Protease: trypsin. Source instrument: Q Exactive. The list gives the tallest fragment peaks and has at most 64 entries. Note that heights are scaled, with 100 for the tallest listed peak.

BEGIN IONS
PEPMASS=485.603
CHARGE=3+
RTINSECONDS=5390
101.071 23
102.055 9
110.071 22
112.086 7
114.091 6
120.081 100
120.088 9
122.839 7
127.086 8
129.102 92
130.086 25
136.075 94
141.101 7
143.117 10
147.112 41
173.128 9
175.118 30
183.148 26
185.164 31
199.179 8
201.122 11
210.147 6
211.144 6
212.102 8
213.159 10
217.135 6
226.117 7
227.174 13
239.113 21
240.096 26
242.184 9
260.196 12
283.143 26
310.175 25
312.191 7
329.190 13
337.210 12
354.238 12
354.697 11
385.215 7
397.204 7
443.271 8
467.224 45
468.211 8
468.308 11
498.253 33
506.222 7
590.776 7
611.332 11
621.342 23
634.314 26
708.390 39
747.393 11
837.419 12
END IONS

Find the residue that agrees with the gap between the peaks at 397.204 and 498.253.
The observed gap, 101.049, agrees with the residue mass of threonine (T), 101.048.

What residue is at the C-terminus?
Lysine (K)

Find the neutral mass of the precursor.
Mass (neutral) 1453.787 Da, computed as (m/z − 1.00728) × 3.

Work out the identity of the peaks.
129.102 y1-H2O; 130.086 y1-NH3; 136.075 immonium Y; 147.112 y1; 242.184 b2; 310.175 y2; 312.191 int. PIT; 354.697 y6(2+); 397.204 y3; 498.253 y4; 506.222 int. NYDL; 611.332 y5; 634.314 b5; 708.390 y6; 747.393 b6

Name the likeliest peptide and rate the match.
#1 IKNYDLPITSYK (confidence 99%)

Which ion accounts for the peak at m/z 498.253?
m/z 498.253 is due to y4, that is, the last 4 residues (TSYK), charge 1+.

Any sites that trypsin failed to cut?
The sequence shows 1: after K2.